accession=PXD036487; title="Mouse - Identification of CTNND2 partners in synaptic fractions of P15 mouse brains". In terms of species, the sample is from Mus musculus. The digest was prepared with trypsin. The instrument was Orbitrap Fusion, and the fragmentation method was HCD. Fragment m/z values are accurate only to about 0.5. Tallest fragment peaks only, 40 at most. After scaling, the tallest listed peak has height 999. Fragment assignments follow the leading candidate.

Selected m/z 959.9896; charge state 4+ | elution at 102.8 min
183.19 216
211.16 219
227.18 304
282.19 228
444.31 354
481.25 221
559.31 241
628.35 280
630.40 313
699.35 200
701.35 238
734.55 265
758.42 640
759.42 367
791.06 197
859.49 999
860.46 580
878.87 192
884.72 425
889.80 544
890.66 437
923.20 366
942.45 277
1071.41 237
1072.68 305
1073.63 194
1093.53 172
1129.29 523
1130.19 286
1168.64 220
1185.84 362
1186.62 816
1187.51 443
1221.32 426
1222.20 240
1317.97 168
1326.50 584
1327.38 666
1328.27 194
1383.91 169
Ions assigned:
y4 444.31
y5 +D 559.31
y6 +A 630.40
y7 +A 701.35
y8 +G 758.42
y9 +T 859.49
y22++ 1129.29
y23++ +I 1185.84
y24++ +A 1221.32
y26++ +PI 1326.50
y26+++ 884.72
b10 1186.62
b13++ +PIA 734.55
b24++ 1327.38
b25++ +L 1383.91
b4-NH3 481.25
b5-NH3 628.35
b8-H2O 942.45
b10-H2O 1168.64
y23+++ or b14++ 791.06
y8 iso1 759.42
y9 iso1 860.46
b10 iso1 1187.51
Leading candidate: QQLQFSLDPEPIAINCTAFNHNGNLLVTGAADGVIR [0.90]
Chemical formula: C168H266N48O53S | Calculated monoisotopic mass: 3835.9316 Da | Precursor mass error: -0.6 ppm | Protein: WD repeat-containing protein 91 (Wdr91, Q7TMQ7) | Location: 553-588 | Taxon: Mus musculus